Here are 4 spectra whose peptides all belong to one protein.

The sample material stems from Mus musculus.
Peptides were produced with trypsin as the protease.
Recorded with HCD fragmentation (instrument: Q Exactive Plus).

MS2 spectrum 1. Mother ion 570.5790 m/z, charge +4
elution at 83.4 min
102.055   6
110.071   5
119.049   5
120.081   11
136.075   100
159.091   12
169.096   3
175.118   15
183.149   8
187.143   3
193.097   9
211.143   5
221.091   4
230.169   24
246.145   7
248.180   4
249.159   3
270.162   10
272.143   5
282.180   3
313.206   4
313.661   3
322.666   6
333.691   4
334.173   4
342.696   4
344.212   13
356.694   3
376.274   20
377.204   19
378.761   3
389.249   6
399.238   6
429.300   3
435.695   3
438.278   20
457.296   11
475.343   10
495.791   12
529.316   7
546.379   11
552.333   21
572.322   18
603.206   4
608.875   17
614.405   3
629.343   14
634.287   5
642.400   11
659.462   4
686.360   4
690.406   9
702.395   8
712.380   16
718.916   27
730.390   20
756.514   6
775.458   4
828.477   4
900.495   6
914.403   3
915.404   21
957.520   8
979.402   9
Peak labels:
102.055 imm. E
136.075 imm. Y
175.118 y1
193.097 GY-CO internal
221.091 GY internal
230.169 cleaved tag
334.173 LGY internal
344.212 b1
389.249 y3
429.300 a2
438.278 y5 2+
457.296 b2
495.791 y6 2+
552.333 y7 2+
572.322 b3
608.875 y8 2+
629.343 b4
690.406 y9 2+
702.395 a5
712.380 b5-H2O
718.916 y10 2+
730.390 b5
775.458 y11 2+
900.495 b7
Putative peptide: [TMT6plex]-NLDGTLGYLLDK[TMT6plex]ETLR
Confidence in the match: 99%
Runners-up: n/a

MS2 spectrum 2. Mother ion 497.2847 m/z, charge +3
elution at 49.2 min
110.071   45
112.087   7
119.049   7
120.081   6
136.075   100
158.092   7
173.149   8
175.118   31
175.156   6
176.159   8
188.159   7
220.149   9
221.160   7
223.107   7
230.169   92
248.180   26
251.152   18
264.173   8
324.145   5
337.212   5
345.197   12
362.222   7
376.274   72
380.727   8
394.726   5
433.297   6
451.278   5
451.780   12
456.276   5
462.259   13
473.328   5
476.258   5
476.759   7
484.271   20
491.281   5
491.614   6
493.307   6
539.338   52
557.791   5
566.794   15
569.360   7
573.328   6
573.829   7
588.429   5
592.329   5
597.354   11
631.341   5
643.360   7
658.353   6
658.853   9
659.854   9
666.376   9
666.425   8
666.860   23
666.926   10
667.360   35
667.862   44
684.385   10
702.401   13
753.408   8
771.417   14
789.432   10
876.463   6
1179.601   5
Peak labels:
112.087 imm. R-NH3
136.075 imm. Y
230.169 cleaved tag
251.152 b2 2+
345.197 b1
376.274 y1
394.726 b5 2+
476.258 b6 2+
484.271 b2-NH3
491.281 precursor-H2O 3+
491.614 precursor-H2O 3+ 13C
539.338 y2
557.791 b7 2+
573.328 y7 2+
573.829 y7 2+ 13C
597.354 b3-NH3
684.385 b4-NH3
702.401 y3
771.417 b5-NH3
789.432 y4
876.463 y5
Putative peptide: [TMT6plex]-DRLSSYYK[TMT6plex]
Confidence in the match: 99%
Runners-up: n/a

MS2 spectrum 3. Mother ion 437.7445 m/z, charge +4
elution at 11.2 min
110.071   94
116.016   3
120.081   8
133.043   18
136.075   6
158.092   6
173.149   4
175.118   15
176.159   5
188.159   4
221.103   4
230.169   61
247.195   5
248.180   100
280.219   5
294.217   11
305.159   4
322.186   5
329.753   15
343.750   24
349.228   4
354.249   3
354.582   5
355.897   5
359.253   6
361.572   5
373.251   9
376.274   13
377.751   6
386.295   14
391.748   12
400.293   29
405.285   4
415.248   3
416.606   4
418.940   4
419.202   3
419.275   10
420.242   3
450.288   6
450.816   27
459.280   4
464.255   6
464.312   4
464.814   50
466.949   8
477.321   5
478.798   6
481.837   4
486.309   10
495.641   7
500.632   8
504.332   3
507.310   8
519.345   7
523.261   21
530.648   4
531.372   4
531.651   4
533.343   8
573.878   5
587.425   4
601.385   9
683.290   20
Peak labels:
110.071 imm. H
120.081 imm. F
133.043 imm. C(cam)
158.092 y1-NH3
175.118 y1
230.169 cleaved tag
294.217 b1 2+
305.159 y2-NH3
322.186 y2
343.750 b2 2+
355.897 b5 3+
400.293 b3 2+
419.202 y3-NH3
464.814 b4 2+
523.261 y4
533.343 b5 2+
587.425 b1
683.290 y5
Putative peptide: [TMT6plex]-K[TMT6plex]VIEHC[Carbamidomethyl]SNFR
Confidence in the match: 99%
Runners-up: n/a

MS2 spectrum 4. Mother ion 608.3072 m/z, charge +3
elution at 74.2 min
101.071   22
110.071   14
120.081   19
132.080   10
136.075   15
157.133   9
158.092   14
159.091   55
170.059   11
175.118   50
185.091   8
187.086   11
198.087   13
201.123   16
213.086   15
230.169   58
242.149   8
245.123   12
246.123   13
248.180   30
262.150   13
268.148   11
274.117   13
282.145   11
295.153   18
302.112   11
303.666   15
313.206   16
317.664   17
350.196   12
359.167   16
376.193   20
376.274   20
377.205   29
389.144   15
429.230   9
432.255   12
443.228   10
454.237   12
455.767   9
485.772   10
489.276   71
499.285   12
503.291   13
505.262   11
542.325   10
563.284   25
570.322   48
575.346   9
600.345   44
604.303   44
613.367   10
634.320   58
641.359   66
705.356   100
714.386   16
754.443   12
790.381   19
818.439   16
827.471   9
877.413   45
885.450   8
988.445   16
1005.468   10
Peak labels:
101.071 imm. Q
158.092 y1-NH3
159.091 imm. W
175.118 y1
230.169 cleaved tag
242.149 IQ internal
245.123 y2-NH3
246.123 SW-CO internal
262.150 y2
274.117 SW internal
302.112 WD internal
359.167 y3-NH3
376.193 y3
377.205 b1
389.144 SWD internal
489.276 y4
499.285 b2-CH4SO
563.284 b2
570.322 b3-CH4SO
604.303 y5
634.320 b3
641.359 b4-CH4SO
705.356 b4
754.443 b5-CH4SO
790.381 y6
818.439 b5
877.413 y7
988.445 y8-NH3
1005.468 y8
Putative peptide: [TMT6plex]-M[Oxidation]WAAIQSWDINSR
Confidence in the match: 99%
Runners-up: n/a

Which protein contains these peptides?
Protein zer-1 homolog (Zer1, Q80ZJ6).

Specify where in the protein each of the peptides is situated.
NLDGTLGYLLDKETLR (20-35), DRLSSYYK (269-276), MWAAIQSWDINSR (676-688), KVIEHCSNFR (762-771).

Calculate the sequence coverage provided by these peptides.
Covered residues: 47/779 (6%).